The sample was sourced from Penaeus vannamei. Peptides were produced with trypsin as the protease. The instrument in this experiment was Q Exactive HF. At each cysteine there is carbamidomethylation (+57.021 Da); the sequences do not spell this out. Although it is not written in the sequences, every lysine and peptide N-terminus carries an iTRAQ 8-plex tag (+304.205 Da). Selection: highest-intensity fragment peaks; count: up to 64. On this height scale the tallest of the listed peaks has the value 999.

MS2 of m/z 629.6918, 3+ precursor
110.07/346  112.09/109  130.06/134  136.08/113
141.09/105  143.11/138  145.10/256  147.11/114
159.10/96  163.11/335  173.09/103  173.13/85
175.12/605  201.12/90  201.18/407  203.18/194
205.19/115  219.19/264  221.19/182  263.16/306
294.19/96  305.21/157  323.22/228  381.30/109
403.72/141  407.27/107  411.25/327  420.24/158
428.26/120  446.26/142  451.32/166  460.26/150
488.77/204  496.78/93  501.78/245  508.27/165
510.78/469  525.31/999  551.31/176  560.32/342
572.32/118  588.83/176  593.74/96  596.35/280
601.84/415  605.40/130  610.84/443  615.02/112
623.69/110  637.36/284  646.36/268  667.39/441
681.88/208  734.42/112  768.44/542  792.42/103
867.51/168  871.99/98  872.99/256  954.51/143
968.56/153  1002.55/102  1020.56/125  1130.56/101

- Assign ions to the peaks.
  [(525.31, "y_5"), (175.12, "y_1"), (768.44, "y_8"), (510.78, "b_6++"), (610.84, "b_8++"), (667.39, "y_7"), (601.84, "b_8-H2O++"), (560.32, "b_7++"), (263.16, "y_5++"), (637.36, "b_9-H2O++"), (596.35, "y_6"), (646.36, "b_9++"), (501.78, "b_6-H2O++"), (681.88, "b_10++"), (551.31, "b_7-H2O++"), (867.51, "y_9"), (420.24, "b_1"), (968.56, "y_10"), (460.26, "b_5++"), (403.72, "b_4++"), (1020.56, "b_6"), (428.26, "y_4"), (734.42, "y_14++"), (623.69, "prec-H2O+++"), (112.09, "immonium R-NH3"), (173.09, "int(TA)"), (1002.55, "b_6-H2O"), (201.12, "int(TV)"), (173.13, "int(TV-CO)")]

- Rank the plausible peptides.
  DRETITVTAAPGPVR (confidence 99%)

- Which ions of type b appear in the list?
  b1, b4, b5, b6, b7, b8, b9 and b10.

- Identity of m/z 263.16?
  The ion y_5++ accounts for m/z 263.16: the last 5 residues (PGPVR), charge 2+.

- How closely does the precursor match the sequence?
  Expected m/z 629.6916; deviation +0.4 ppm.

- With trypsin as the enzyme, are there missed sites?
  The enzyme failed to cut after R2, giving a count of 1.